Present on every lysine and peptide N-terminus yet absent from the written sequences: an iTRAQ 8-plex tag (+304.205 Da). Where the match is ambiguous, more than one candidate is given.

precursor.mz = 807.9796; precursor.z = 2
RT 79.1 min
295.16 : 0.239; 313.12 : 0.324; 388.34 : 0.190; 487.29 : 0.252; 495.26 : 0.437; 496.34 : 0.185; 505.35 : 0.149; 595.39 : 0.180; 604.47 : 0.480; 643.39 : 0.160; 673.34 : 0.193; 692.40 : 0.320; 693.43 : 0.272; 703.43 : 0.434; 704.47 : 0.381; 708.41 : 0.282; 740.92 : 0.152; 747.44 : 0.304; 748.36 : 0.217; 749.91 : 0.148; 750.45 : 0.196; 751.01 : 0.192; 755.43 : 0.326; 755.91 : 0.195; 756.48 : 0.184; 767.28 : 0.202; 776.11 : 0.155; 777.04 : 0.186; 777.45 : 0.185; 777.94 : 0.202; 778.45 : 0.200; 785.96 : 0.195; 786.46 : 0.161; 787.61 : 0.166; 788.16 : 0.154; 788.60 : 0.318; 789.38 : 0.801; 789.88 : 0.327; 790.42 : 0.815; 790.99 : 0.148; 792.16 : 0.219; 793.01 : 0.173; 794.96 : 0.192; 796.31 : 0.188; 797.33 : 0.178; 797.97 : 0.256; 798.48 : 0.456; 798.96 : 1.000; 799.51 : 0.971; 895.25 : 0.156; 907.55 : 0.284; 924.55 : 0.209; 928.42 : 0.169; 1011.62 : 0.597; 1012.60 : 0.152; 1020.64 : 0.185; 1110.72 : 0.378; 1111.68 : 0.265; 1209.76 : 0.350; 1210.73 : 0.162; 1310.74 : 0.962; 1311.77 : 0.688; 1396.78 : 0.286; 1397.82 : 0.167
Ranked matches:
* TVVSSEISGK	secure, 99%
PTMs: only the fixed ones | Elemental formula: C56[13C]14H123N17[15N]2O23 | Mass error: -0.2 ppm | Bonds covered: 7 of 9 | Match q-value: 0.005 | From protein: Phosphatidylinositol 4,5-bisphosphate 3-kinase catalytic subunit beta isoform (Pik3cb, Q8BTI9) | Location: 361-370 | Species: Mus musculus | Measured neutral mass: 1613.945 Da
Assigned peaks: b2-H2O (487.29) | b2 (505.35) | y3 (595.39) | b3 (604.47) | y4 (708.41) | b5 (778.45) | parent-H2O²⁺ (798.96) | b6 (907.55) | y6 (924.55) | y7 (1011.62) | y7+i (1012.60) | b7 (1020.64) | y8 (1110.72) | y8+i (1111.68) | y9 (1209.76) | y9+i (1210.73)

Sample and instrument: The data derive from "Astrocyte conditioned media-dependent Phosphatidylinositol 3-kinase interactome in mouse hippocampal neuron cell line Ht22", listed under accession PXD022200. organism=Mus musculus. Conditions of this sample: strain: Ht22; material: cells; extract: PI3K p85 immunoprecipitate; mixed channels: astrocyte conditioned media x3, cell-free media x3, blocking-peptide negative control. The digesting enzyme was trypsin. Spectra were acquired by CID fragmentation; the instrument was Orbitrap Fusion. Fragment masses are of low resolution, good to about 0.5 m/z.